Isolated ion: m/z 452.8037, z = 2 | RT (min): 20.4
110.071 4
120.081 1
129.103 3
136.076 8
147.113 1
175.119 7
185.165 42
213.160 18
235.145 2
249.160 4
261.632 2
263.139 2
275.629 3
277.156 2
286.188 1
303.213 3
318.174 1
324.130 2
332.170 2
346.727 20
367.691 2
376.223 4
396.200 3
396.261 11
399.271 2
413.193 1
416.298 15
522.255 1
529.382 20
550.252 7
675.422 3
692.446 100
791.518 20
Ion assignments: 175.119 = y1 | 303.213 = y2 | 416.298 = y3 | 529.382 = y4 | 692.446 = y5 | 346.727 = y5++ | 791.518 = y6 | 396.261 = y6++ | 213.160 = b2 | 376.223 = b3 | 286.188 = y2-NH3 | 399.271 = y3-NH3 | 675.422 = y5-NH3 | 185.165 = a2 | 235.145 = internal VY-CO | 249.160 = internal YI-CO | 263.139 = internal VY | 277.156 = internal YI | 136.076 = imm. Y
Rank 1: IVYILKR 99%
Modifications: none | Molecular formula: C44H77N11O9 | Share of listed intensity explained: 89% | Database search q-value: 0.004 | Protein: DNA gyrase subunit A (gyrA, F0RHG5) | Location: 300-306 | Species: Cellulophaga lytica | Measured neutral mass: 903.593 Da

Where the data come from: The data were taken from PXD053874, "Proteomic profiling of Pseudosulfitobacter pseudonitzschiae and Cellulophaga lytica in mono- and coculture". The study covers Cellulophaga lytica and Pseudosulfitobacter pseudonitzschiae. Conditions of this sample: material: cells from agar colonies; medium: RMAR agar (1.2% agar). The peptides result from digestion with trypsin. Instrument: Orbitrap Exploris 480, HCD.